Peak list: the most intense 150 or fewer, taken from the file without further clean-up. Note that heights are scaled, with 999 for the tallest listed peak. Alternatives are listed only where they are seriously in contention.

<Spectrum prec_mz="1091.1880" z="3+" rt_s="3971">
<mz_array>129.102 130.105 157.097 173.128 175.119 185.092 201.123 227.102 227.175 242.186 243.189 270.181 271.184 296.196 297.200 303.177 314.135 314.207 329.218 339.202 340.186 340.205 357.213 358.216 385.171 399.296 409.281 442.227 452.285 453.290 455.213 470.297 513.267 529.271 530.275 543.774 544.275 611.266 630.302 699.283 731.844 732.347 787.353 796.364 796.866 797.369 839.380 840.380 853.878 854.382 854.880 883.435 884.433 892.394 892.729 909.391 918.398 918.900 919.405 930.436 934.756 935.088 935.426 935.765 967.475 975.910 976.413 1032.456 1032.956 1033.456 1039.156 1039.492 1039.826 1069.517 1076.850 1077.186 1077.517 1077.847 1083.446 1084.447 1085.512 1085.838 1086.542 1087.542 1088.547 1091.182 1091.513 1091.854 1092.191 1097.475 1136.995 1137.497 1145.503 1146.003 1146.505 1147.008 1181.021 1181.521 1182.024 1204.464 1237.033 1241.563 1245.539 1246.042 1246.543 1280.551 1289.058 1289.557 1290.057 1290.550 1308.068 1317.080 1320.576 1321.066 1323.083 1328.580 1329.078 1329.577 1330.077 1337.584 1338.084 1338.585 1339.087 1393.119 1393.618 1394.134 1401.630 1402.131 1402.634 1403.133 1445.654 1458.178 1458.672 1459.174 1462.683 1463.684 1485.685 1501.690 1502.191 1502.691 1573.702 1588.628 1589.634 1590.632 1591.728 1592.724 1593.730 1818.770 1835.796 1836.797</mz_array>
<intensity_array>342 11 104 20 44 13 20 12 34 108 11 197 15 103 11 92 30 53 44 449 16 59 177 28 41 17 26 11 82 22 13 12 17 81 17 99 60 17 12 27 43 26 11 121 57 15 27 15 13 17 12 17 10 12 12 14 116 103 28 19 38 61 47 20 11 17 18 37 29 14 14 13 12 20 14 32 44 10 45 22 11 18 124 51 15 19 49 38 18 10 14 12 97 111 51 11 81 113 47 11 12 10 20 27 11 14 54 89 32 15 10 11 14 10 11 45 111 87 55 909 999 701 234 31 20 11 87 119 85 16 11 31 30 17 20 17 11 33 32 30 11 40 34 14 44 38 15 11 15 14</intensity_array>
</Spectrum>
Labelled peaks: 129.102 = a1, 130.105 = a1 isotope, 157.097 = b1, 173.128 = internal LS-CO, 175.119 = y1, 185.092 = internal PS, 201.123 = internal LS, 227.102 = internal PE, 242.186 = a2, 243.189 = a2 isotope, 270.181 = b2, 271.184 = b2 isotope, 296.196 = internal LSL-H2O, 297.200 = internal LSL-H2O isotope, 303.177 = y2, 314.135 = internal PSE, 314.207 = internal LSL, 329.218 = a3, 339.202 = b3-H2O, 340.186 = internal PEL, 340.205 = b3-H2O isotope, 357.213 = b3, 358.216 = b3 isotope, 385.171 = internal PSEA, 442.227 = internal KPSE, 452.285 = b4-H2O, 453.290 = b4-H2O isotope, 455.213 = internal PELD, 470.297 = b4, 529.271 = y4, 530.275 = y4 isotope, 543.774 = y8++, 544.275 = y8++ isotope, 611.266 = internal PSEAPE, 699.283 = internal PELDED, 731.844 = y12++, 732.347 = y12++ isotope, 787.353 = y13-H2O++, 796.364 = y13++, 796.866 = y13++ isotope, 797.369 = y13++ 2nd isotope, 853.878 = y14++, 854.382 = y14++ isotope, 854.880 = y14++ 2nd isotope, 883.435 = y7-NH3, 884.433 = y7-NH3 isotope, 909.391 = y15-H2O++, 918.398 = y15++, 918.900 = y15++ isotope, 919.405 = y15++ 2nd isotope, 975.910 = y16++, 976.413 = y16++ isotope, 1032.456 = y17++, 1032.956 = y17++ isotope, 1033.456 = y17++ 2nd isotope, 1039.156 = y27+++, 1039.492 = y27+++ isotope, 1039.826 = y27+++ 2nd isotope, 1069.517 = y8-NH3, 1085.512 = p-NH3+++, 1085.838 = p-NH3+++ isotope, 1086.542 = y8, 1087.542 = y8 isotope, 1088.547 = y8 2nd isotope, 1091.182 = p+++, 1091.513 = p+++ isotope, 1091.854 = p+++ 2nd isotope, 1092.191 = p+++ 3rd isotope, 1136.995 = y19-NH3++, 1137.497 = y19-NH3++ isotope, 1145.503 = y19++, 1146.003 = y19++ isotope, 1146.505 = y19++ 2nd isotope, 1147.008 = y19++ 3rd isotope, 1181.021 = y20++, 1181.521 = y20++ isotope, 1182.024 = y20++ 2nd isotope, 1241.563 = y10-NH3, 1245.539 = y21++, 1246.042 = y21++ isotope, 1246.543 = y21++ 2nd isotope, 1280.551 = y22-NH3++, 1289.058 = y22++, 1289.557 = y22++ isotope, 1290.057 = y22++ 2nd isotope, 1290.550 = y22++ 3rd isotope, 1328.580 = y23-H2O++, 1329.078 = y23-NH3++, 1329.577 = y23-NH3++ isotope, 1330.077 = y23-NH3++ 2nd isotope, 1337.584 = y23++, 1338.084 = y23++ isotope, 1338.585 = y23++ 2nd isotope, 1339.087 = y23++ 3rd isotope, 1393.119 = y24-NH3++, 1393.618 = y24-NH3++ isotope, 1401.630 = y24++, 1402.131 = y24++ isotope, 1402.634 = y24++ 2nd isotope, 1403.133 = y24++ 3rd isotope, 1445.654 = y12-NH3, 1458.178 = y25++, 1458.672 = y25++ isotope, 1459.174 = y25++ 2nd isotope, 1462.683 = y12, 1463.684 = y12 isotope, 1501.690 = y26++, 1502.191 = y26++ isotope, 1502.691 = y26++ 2nd isotope, 1573.702 = y13-H2O, 1591.728 = y13, 1592.724 = y13 isotope, 1593.730 = y13 2nd isotope, 1818.770 = y15-NH3, 1835.796 = y15, 1836.797 = y15 isotope
Possible sequences: {"(carb)-LLSLKPSEAPELDEDEGFGDWSQRPEQR": "very high, 99%"}
Chemical formula: C141H215N39O51
Theoretical neutral mass: 3270.5429 Da
Mass error: -0.2 ppm
Share of listed intensity explained: 92%
Cleavages seen: 19 of 27
Protein's organism: Homo sapiens
Observed mass: 3270.542 Da
Residues whose order the peaks leave open: P10-E11, G17-D20, W21-R24, P25-E26

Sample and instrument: Taxon: Homo sapiens. Sample details: clinical group: histologically normal; time: adult; material: CD4+ T cells; extract: basic reversed-phase peptide fractionation; method: basic reversed-phase fractionation, LTQ Orbitrap Elite; fraction: 08. The fragmentation method was HCD.